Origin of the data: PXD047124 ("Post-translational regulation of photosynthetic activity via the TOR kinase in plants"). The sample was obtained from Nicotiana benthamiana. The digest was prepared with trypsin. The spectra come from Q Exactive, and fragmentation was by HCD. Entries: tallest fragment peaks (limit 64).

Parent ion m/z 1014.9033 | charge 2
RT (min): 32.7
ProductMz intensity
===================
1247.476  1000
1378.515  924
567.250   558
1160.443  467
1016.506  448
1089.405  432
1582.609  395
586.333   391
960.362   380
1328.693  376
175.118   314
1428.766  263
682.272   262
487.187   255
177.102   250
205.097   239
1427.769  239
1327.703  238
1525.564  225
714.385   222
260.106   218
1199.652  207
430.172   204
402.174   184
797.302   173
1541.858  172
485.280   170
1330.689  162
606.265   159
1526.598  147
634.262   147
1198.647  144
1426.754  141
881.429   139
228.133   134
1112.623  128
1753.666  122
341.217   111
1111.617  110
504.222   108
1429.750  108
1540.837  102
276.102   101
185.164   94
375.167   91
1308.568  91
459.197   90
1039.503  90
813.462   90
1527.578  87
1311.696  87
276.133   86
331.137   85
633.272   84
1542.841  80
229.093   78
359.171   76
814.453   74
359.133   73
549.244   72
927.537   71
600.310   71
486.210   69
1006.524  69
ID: GFAGNGFMSAEYDDGGYDR
Conf.: 99%
Elemental formula: C87H117N23O32S
Source protein: Ribonuclease P protein subunit p25-like protein isoform X1 (LOC104247320, A0A1U7YQU3)
Protein positions: 164-182
Observed mass: 2027.792 Da
Order not shown by the fragments: G1-F2, G4-N5, G15-D18
Peak annotations:
ion	m/z
y1	175.118
a2	177.102
b2	205.097
int(GNG)	229.093
b3	276.133
b5-17	430.172
b6-18	486.210
b6-17	487.187
b6	504.222
y5-18	549.244
y5	567.250
b7-18	633.272
b7-17	634.262
y6	682.272
y7	797.302
y8	960.362
y9	1089.405
y10	1160.443
y11	1247.476
y12	1378.515
y14	1582.609
y16	1753.666